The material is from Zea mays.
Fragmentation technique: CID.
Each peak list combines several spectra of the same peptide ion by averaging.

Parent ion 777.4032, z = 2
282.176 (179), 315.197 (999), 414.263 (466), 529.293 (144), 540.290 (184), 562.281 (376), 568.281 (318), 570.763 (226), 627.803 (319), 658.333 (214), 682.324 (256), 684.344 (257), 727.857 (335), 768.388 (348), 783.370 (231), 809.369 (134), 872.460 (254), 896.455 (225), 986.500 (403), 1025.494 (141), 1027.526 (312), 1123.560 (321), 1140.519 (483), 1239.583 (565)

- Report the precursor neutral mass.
  Mass (neutral) 1552.792 Da, computed as (m/z − 1.00728) × 2.

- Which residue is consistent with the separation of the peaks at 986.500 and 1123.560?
  The gap equals 137.060 and corresponds to histidine (H), which has a residue mass of 137.059.

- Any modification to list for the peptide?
  No modification to report.

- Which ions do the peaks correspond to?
  315.197 y3 | 414.263 y4 | 529.293 y5 | 658.333 y6 | 872.460 y8 | 986.500 y9 | 1123.560 y10 | 562.281 y10^2 | 627.803 y11^2 | 684.344 y12^2 | 727.857 y13^2 | 568.281 b5 | 682.324 b6 | 783.370 b7 | 896.455 b8 | 1025.494 b9 | 1140.519 b10 | 570.763 b10^2 | 1239.583 b11 | 282.176 b3-18 | 540.290 a5 | 768.388 precursor-18^2

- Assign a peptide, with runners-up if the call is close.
  VSLMHNTIEDVPAK
ID confidence: 0.99
Close rivals: none